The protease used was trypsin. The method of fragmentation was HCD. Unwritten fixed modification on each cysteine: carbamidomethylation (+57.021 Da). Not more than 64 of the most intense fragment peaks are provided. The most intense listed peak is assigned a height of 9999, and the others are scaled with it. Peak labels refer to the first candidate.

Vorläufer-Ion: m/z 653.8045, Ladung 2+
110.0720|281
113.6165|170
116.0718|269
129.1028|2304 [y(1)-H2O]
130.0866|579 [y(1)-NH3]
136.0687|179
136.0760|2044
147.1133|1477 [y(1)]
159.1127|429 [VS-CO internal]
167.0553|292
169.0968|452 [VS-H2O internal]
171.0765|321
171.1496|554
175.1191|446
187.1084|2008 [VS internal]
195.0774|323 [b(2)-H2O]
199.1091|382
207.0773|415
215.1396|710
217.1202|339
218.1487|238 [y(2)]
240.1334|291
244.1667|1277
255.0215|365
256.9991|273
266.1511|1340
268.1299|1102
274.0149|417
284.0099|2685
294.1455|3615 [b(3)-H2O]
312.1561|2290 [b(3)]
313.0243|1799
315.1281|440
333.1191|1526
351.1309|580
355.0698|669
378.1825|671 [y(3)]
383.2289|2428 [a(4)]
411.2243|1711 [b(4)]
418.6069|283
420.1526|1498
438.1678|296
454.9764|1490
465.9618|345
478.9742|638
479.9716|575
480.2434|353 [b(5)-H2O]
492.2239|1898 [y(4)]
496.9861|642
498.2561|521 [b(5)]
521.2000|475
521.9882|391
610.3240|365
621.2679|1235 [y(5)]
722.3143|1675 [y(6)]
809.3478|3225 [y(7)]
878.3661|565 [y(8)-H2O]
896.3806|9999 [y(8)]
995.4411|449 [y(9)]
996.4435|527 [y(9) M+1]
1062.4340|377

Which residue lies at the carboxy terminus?
Lysine (K)

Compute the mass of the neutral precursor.
Computed: 1305.594 Da. Method: (m/z − 1.00728) × 2.

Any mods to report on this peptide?
The answer is yes: cyclisation to pyroglutamate on the N-terminus.

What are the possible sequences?
(-17.03)-QTVVSSTENCAK
ID confidence: near certain

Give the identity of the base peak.
The peak at m/z 896.3806 is assigned to y(8), which represents the last 8 residues (SSTENCAK), charge 1+.